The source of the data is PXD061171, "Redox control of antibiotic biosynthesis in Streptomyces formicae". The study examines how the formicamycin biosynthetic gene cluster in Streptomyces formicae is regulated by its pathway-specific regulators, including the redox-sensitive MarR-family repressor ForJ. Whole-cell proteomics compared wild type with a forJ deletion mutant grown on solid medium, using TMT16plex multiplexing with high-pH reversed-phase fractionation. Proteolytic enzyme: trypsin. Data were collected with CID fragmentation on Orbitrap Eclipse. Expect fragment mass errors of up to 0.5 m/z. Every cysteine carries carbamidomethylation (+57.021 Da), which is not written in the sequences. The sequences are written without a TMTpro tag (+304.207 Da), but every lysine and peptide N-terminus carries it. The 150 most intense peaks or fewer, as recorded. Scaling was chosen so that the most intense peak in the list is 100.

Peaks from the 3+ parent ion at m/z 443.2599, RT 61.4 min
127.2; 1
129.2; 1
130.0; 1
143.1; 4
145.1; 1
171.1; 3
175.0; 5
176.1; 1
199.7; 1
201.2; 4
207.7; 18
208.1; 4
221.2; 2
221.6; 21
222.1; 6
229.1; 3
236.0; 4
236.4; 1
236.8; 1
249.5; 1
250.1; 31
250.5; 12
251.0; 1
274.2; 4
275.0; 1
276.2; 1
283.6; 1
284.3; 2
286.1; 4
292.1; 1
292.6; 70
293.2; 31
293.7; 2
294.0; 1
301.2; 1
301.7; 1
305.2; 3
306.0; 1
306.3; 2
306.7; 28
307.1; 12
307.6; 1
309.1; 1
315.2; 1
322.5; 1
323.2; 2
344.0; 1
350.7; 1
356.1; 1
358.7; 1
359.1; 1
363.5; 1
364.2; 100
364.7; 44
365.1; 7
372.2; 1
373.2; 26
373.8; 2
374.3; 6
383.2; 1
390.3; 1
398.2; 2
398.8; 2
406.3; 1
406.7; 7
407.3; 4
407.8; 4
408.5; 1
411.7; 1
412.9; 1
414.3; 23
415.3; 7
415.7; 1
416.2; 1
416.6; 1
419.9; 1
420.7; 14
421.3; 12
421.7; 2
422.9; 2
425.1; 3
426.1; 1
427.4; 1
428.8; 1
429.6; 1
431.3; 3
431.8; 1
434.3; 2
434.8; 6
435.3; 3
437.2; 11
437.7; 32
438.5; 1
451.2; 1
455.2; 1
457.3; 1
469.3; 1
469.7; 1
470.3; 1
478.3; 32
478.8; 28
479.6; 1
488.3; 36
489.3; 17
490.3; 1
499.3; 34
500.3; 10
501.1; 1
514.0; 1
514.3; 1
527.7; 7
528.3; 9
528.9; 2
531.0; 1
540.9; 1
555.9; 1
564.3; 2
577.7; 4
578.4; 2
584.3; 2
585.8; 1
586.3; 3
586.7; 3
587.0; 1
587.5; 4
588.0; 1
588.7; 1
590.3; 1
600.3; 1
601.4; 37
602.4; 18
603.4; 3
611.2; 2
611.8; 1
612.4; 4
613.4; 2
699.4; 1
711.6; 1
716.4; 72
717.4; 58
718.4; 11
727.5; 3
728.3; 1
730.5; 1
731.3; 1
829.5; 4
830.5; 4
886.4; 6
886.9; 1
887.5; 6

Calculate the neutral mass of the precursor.
Take the m/z, subtract 1.00728, multiply what remains by 3, and you get 1326.758 Da.

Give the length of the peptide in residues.
A total of 9 residues.

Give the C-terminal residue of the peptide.
Arginine, written R.

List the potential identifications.
  HGIDLDVVR 0.99

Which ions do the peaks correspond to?
m/z 221.6: b1^2
m/z 250.1: b2^2
m/z 274.2: y2
m/z 306.7: b3^2
m/z 364.2: b4^2
m/z 373.2: y3
m/z 414.3: a1
m/z 420.7: b5^2
m/z 437.7: parent-H2O^3
m/z 478.3: b6^2
m/z 488.3: y4
m/z 499.3: b2
m/z 500.3: b2 M+1
m/z 601.4: y5
m/z 602.4: y5 M+1
m/z 612.4: b3
m/z 716.4: y6
m/z 727.5: b4
m/z 728.3: b4 M+1
m/z 829.5: y7

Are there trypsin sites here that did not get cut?
The peptide contains none.

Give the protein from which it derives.
N-formylglutamate deformylase [alternative form] (KY5_3257c, A0A291Q9X1), residues 302 to 310.

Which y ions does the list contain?
y2, y3, y4, y5, y6 and y7.